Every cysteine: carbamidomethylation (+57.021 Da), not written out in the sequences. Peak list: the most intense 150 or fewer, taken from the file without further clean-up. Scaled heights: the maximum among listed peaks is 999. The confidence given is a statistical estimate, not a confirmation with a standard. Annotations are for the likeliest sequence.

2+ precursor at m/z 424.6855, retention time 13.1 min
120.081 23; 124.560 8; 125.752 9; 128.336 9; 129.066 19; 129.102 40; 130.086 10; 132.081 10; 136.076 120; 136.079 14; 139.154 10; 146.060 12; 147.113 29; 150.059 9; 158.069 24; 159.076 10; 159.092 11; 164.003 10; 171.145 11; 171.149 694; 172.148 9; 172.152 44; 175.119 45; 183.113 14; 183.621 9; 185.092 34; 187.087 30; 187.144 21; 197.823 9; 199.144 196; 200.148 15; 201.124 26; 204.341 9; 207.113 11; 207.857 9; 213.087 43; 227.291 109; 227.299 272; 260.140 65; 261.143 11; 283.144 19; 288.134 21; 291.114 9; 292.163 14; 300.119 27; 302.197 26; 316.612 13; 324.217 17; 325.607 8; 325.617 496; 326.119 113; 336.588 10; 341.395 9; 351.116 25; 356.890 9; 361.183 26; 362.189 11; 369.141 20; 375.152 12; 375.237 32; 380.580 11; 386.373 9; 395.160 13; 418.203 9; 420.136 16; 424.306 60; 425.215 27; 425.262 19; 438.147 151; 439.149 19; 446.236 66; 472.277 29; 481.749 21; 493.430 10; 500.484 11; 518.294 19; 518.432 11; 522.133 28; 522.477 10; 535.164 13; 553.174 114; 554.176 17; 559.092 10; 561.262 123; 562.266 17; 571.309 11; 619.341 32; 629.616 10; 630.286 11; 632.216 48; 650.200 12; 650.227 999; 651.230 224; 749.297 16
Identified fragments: nothing assigned
Best hit: no confident match
Observed mass: 847.356 Da

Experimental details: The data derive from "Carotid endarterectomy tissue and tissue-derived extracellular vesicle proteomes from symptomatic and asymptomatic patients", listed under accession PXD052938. The specimen is from Homo sapiens. The sample was digested using trypsin. Precursors were fragmented using HCD; instrument: Orbitrap Exploris 480.